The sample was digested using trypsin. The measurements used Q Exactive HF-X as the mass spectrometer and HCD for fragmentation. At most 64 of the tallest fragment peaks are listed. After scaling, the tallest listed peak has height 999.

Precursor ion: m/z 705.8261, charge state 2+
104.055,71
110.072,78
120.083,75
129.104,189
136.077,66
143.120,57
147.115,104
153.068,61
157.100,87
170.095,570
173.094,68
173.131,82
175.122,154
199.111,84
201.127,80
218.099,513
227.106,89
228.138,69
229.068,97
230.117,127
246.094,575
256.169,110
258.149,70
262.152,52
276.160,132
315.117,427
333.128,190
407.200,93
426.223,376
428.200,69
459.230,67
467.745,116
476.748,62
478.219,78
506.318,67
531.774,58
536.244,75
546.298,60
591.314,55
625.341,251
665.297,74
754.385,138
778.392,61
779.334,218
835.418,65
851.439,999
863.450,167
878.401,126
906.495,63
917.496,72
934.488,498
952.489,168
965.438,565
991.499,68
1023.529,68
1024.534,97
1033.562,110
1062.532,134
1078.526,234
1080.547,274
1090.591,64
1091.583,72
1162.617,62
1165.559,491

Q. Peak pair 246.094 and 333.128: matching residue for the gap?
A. Delta = 87.034; match: serine (S) (residue mass 87.032).

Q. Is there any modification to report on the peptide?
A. None.

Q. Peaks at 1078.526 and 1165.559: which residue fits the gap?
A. They sit 87.033 apart, and that matches serine (S) (residue mass 87.032).

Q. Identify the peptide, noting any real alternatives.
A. NMSISVNEEMEK 99%

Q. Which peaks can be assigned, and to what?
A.
imm. M	104.055
y1-H2O	129.104
y1	147.115
a2	218.099
b2-NH3	229.068
b2	246.094
y2-H2O	258.149
y2	276.160
b3-H2O	315.117
b3	333.128
y3	407.200
b4-H2O	428.200
y4	536.244
y5	665.297
y6	779.334
y7	878.401
y8	965.438
y9	1078.526
y10	1165.559

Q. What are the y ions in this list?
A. y1, y2, y3, y4, y5, y6, y7, y8, y9 and y10.

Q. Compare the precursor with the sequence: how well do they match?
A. From the calculated m/z, 705.8156, an error of +14.9 ppm follows.

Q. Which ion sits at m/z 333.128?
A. m/z 333.128: b3, the first 3 residues (NMS), charge 1+.